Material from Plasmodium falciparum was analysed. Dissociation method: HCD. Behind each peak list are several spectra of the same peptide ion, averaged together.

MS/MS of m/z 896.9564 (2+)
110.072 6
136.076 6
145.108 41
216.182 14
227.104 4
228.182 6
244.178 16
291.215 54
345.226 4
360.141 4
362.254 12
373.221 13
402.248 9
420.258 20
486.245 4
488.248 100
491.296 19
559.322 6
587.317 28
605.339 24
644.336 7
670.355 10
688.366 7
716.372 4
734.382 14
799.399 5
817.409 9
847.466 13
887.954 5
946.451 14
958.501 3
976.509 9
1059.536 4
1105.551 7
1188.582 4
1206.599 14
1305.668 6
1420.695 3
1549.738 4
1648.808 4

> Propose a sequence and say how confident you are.
#1 [+144.1021]-VEDVTEELENAEK[+144.1021] 99%

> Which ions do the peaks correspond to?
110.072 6 unassigned
136.076 6 unassigned
145.108 41 intact tag
216.182 14 a1
227.104 4 unassigned
228.182 6 unassigned
244.178 16 b1
291.215 54 y1
345.226 4 a2
360.141 4 internal TEE
362.254 12 unassigned
373.221 13 b2
402.248 9 y2-H2O
420.258 20 y2
486.245 4 unassigned
488.248 100 b3
491.296 19 y3
559.322 6 a4
587.317 28 b4
605.339 24 y4
644.336 7 y10-H2O^2+
670.355 10 b5-H2O
688.366 7 b5
716.372 4 y5-H2O
734.382 14 y5
799.399 5 b6-H2O
817.409 9 b6
847.466 13 y6
887.954 5 prec-H2O^2+
946.451 14 b7
958.501 3 y7-H2O
976.509 9 y7
1059.536 4 b8
1105.551 7 y8
1188.582 4 b9
1206.599 14 y9
1305.668 6 y10
1420.695 3 y11
1549.738 4 y12
1648.808 4 unassigned